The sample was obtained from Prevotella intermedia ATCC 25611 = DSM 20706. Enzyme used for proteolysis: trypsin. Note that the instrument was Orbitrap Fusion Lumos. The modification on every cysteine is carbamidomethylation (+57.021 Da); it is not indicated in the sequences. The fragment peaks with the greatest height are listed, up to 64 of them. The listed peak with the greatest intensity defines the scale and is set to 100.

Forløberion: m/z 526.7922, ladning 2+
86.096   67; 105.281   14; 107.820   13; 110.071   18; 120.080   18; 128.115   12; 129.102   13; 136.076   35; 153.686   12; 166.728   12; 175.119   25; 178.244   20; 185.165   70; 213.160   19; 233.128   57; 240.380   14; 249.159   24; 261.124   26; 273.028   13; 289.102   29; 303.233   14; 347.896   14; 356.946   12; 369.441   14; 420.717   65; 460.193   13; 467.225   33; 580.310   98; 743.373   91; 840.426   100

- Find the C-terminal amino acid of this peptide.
  R, arginine.

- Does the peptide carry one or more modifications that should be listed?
  No.

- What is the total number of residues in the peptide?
  Residues: 8.

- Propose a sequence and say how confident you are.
  LVPYIYER
Reliability: confident

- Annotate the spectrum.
  86.096 imm. L/I; 136.076 imm. Y; 175.119 y(1); 185.165 a(2); 213.160 b(2); 233.128 int(PY-28); 261.124 int(PY); 420.717 y(6)^2; 467.225 y(3); 580.310 y(4); 743.373 y(5); 840.426 y(6)

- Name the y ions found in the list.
  y1, y3, y4, y5 and y6.

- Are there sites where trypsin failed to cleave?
  None.

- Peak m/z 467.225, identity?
  The ion observed at m/z 467.225 is y(3). It represents the last 3 residues (YER), charge 1+.